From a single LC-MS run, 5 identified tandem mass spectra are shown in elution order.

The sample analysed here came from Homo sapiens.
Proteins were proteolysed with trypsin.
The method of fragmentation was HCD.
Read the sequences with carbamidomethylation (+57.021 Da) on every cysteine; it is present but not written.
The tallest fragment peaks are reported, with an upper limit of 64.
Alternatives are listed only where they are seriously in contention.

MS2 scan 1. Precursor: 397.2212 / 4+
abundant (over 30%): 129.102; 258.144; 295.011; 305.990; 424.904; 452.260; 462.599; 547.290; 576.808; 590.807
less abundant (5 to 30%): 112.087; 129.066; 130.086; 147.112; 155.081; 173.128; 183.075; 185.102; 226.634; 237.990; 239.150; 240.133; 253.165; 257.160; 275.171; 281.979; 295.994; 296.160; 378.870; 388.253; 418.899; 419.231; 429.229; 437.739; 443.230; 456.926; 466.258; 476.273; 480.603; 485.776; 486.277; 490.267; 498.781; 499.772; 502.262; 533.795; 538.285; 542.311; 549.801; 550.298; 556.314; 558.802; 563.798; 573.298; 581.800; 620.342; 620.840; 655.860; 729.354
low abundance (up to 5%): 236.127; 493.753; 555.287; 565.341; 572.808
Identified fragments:
147.112 y1
275.171 y2
388.253 y3
437.739 y7^2+
502.262 y8^2+
558.802 y9^2+
424.904 y10^3+
462.599 y11^3+
486.277 y12^3+
129.102 y1-H2O
130.086 y1-NH3
257.160 y2-H2O
258.144 y2-NH3
429.229 y7-NH3^2+
493.753 y8-NH3^2+
549.801 y9-H2O^2+
183.075 b2-H2O
296.160 b3-H2O
452.260 b4-H2O
226.634 b4-H2O^2+
565.341 b5-H2O
490.267 b8-H2O^2+
547.290 b9-H2O^2+
590.807 b10-H2O^2+
112.087 immonium R-NH3
550.298 y9-H2O^2+ isotope
Best match: EALRLERENSLQK
Certainty: high, 99%
PTMs: none

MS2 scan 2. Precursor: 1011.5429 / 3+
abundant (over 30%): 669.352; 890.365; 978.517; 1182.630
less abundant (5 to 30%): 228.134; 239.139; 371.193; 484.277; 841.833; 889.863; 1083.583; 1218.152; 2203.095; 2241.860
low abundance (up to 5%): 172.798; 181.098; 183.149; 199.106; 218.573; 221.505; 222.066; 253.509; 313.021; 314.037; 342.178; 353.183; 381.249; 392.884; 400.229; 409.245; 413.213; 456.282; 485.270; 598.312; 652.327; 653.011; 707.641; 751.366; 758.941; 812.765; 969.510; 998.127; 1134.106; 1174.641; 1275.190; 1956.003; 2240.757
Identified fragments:
400.229 y3
1956.003 y18
978.517 y18^2+
1083.583 y20^2+
1134.106 y21^2+
1182.630 y22^2+
1218.152 y23^2+
1275.190 y24^2+
371.193 b3
484.277 b4
598.312 b5
669.352 b6
1174.641 b11
969.510 y18-H2O^2+
239.139 b2-H2O
353.183 b3-H2O
652.327 b6-NH3
456.282 a4
181.098 int. PT-H2O
199.106 int. PT
228.134 int. LN
342.178 int. NLN
409.245 int. PTPI
413.213 int. NLNA
Best match: [Acetyl]-TLNLNAPTPIPPPITSHAGQEEALKPQR
Certainty: fairly high, 90%
PTMs: acetylation on the N-terminus

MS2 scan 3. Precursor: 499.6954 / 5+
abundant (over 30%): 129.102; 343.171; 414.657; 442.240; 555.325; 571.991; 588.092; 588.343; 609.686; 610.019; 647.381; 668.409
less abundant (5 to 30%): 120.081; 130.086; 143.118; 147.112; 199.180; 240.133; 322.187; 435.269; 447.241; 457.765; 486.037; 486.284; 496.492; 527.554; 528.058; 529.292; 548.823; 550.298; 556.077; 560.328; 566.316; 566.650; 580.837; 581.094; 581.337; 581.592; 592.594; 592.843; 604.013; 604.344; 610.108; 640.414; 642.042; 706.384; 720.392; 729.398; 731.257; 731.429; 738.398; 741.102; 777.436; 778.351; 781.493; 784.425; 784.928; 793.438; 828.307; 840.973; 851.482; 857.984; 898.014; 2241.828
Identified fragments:
147.112 y1
486.284 y12^3+
793.438 y13^2+
529.292 y13^3+
571.991 y14^3+
609.686 y15^3+
647.381 y16^3+
343.171 b3
442.240 b4
555.325 b5
668.409 b6
781.493 b7
129.102 y1-H2O
130.086 y1-NH3
784.425 y13-H2O^2+
784.928 y13-NH3^2+
640.414 a6
610.019 y15^3+ isotope
Best match: RADVLLLKEALRLERENSLQK
Certainty: fairly high, 90%
PTMs: none

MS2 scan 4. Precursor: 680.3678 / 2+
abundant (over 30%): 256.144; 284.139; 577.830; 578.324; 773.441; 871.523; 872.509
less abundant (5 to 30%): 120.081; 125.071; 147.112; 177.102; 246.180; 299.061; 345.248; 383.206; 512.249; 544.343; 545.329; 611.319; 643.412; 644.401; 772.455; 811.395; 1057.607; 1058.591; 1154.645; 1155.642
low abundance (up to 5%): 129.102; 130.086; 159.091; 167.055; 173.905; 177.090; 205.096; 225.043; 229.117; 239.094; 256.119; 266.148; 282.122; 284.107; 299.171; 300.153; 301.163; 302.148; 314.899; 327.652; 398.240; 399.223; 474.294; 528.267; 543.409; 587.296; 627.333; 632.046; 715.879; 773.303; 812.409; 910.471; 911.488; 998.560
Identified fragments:
147.112 y1
246.180 y2
345.248 y3
474.294 y4
545.329 y5
644.401 y6
773.441 y7
872.509 y8
1058.591 y9
1155.642 y10
578.324 y10^2+
205.096 b2
302.148 b3
587.296 b5
129.102 y1-H2O
130.086 y1-NH3
284.139 b3-H2O
177.102 a2
229.117 int. VE
383.206 int. PWV
399.223 int. VEVA
512.249 int. PWVE
611.319 int. PWVEV
120.081 immonium F
159.091 immonium W
Best match: GFPWVEVAQ[Deamidated]VVK
Certainty: high, 99%
PTMs: deamidation on Q9

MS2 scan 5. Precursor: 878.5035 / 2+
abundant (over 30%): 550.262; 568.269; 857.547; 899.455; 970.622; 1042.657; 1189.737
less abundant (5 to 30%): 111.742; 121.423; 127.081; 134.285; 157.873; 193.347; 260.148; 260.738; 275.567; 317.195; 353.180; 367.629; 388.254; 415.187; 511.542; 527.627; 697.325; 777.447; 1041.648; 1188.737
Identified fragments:
388.254 y3
857.547 y7
970.622 y8
1041.648 y9
1188.737 y10
353.180 b3
568.269 b5
899.455 b8
550.262 b5-H2O
697.325 b6-H2O
Best match: [Gln->pyro-Glu]-QIQNTFAILDLKLQK
Certainty: fairly high, 90%
PTMs: cyclisation to pyroglutamate on the N-terminus